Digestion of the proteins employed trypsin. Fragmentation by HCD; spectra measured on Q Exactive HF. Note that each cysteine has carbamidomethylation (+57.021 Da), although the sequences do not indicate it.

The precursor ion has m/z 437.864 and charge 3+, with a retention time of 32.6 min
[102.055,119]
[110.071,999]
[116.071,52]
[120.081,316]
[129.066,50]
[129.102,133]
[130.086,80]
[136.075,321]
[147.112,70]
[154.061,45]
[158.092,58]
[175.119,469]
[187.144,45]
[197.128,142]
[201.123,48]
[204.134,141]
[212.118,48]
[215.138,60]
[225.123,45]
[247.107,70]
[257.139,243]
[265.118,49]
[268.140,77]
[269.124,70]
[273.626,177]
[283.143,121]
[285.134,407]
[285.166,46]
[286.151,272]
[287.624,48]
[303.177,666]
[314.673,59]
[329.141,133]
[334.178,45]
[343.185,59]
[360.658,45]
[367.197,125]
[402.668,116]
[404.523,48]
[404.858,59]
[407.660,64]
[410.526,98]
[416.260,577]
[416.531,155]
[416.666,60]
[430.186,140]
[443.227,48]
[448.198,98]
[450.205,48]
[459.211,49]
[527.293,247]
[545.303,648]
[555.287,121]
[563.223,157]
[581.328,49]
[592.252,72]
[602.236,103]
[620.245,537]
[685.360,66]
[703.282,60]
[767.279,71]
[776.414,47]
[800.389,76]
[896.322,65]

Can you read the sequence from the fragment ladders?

The precursor appears at m/z 437.864 with charge 3+; its neutral mass is 1310.570 Da.

With water plus a proton (19.018) as the starting point, the y ladder from the C-terminus reads:
y1 175.119: +156.101 = R
y2 303.177: +128.058 = Q
y3 416.260: +113.083 = L/I
y4 545.303: +129.043 = E
What remains between the final y ion and the whole peptide (MH+)? 766.27 = an unresolved gap

Starting from a proton (1.007), the b series reads from the N-terminus:
b2 285.134: +284.127 = a gap that may be F + H (this step gives no order)
b3 448.198: +163.064 = Y
b4 563.223: +115.025 = D
b5 620.245: +57.022 = G
b6 767.279: +147.034 = M(+15.99)
b7 896.322: +129.043 = E
Last b ion to MH+ minus water: 397.24 = an unresolved gap

Sequence with mass gaps: {284.127}YDGM(ox)ELQR. Mass does not tell L from I, so L stands for either.

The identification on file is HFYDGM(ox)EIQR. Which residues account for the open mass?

HF accounts for the 284.127 gap (calc. 284.127).
Calculated mass 1310.571 Da; observed 1310.570 Da.

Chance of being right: 0.99
What each peak is:
102.055: immonium E
110.071: immonium H
120.081: immonium F
136.075: immonium Y
158.092: y1-17
175.119: y1
257.139: a2
285.134: b2
285.166: y2-18
286.151: y2-17
303.177: y2
416.260: y3
416.531: precursor-64(3+)
430.186: b3-18
448.198: b3
527.293: y4-18
545.303: y4
563.223: b4
592.252: a5
602.236: b5-18
620.245: b5
685.360: y6-64
703.282: b6-64
767.279: b6
800.389: y7-64
896.322: b7